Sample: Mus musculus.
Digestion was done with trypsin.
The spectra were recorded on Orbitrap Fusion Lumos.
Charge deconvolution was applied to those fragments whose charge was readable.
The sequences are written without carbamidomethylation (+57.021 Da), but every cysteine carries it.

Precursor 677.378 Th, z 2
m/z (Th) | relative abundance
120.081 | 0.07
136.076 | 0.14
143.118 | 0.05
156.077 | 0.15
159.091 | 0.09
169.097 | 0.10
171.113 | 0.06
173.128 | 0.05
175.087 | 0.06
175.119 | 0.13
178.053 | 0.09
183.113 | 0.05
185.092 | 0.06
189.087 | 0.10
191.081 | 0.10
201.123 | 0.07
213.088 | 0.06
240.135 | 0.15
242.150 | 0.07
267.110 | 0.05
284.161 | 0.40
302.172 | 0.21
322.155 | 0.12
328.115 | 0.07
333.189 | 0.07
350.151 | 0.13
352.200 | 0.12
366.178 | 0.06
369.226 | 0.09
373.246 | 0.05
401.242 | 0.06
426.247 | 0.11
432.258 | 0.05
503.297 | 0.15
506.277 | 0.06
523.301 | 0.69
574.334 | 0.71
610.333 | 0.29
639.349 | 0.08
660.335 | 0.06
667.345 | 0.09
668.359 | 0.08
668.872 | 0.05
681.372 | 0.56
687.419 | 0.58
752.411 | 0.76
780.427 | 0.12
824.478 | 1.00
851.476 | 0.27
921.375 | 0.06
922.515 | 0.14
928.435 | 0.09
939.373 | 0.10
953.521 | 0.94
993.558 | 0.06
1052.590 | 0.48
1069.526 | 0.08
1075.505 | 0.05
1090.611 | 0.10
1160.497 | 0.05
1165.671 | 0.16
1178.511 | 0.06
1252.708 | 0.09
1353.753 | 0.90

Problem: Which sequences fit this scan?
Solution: TSLVEHLAAVTGR, confident

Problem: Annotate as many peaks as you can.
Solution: 824.478 is y8, 953.521 is y9, 1353.753 is prec, 574.334 is y6, 687.419 is y7, 1052.590 is y10, 284.161 is b3-H2O, 851.476 is b8, 302.172 is b3, 1165.671 is y11, 503.297 is y5, 175.119 is y1, 780.427 is b7, 189.087 is b2, 1252.708 is y12, 667.345 is b6, 639.349 is a6, 201.123 is int(SL), 242.150 is int(AAV), 333.189 is y3, 366.178 is int(VEH), 401.242 is b4, 171.113 is int(AV), 668.872 is prec-NH3++, 432.258 is y4, 173.128 is int(SL-CO), 143.118 is int(AV-CO), 267.110 is int(EH), 183.113 is int(SL-H2O), 373.246 is a4